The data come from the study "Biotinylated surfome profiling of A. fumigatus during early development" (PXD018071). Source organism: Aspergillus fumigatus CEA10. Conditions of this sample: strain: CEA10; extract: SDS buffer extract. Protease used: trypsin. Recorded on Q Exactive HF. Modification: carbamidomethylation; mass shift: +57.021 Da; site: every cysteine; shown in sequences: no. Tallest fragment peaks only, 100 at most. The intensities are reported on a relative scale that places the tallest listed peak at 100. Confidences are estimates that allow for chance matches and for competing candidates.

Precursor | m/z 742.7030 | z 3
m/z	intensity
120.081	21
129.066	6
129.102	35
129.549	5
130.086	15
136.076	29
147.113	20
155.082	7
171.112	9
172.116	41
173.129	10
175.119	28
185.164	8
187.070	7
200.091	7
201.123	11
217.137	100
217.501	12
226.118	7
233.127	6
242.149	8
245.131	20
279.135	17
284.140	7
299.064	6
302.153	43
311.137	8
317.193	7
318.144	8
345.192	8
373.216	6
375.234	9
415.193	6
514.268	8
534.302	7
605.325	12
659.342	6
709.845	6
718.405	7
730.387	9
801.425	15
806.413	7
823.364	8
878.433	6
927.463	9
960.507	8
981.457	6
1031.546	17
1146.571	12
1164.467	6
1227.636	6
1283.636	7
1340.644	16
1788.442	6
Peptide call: MIGAPPGYVGHDAGGQLTESLR - 99%
Modified residues: none
Calculated monoisotopic mass: 2225.0899 Da
Cleavages seen: 12 of 21
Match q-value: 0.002
Taxon: Aspergillus fumigatus
Neutral mass: 2225.087 Da
Peaks accounted for: 217.137 [a2]; 302.153 [b3]; 136.076 [imm Y]; 175.119 [y1]; 245.131 [b2]; 1031.546 [y10]; 1340.644 [y13]; 1146.571 [y11]; 605.325 [y5]; 201.123 [SL internal]; 173.129 [SL-CO internal]; 927.463 [y18++]; 375.234 [y3]; 171.112 [IG internal]; 514.268 [PPGYV internal]; 960.507 [y9]; 242.149 [QL internal]; 318.144 [PGY internal]; 187.070 [DA internal]; 284.140 [b3-H2O]; 155.082 [PG internal]; 1283.636 [y12]; 226.118 [GAP internal]; 718.405 [y6]; 129.066 [GA internal]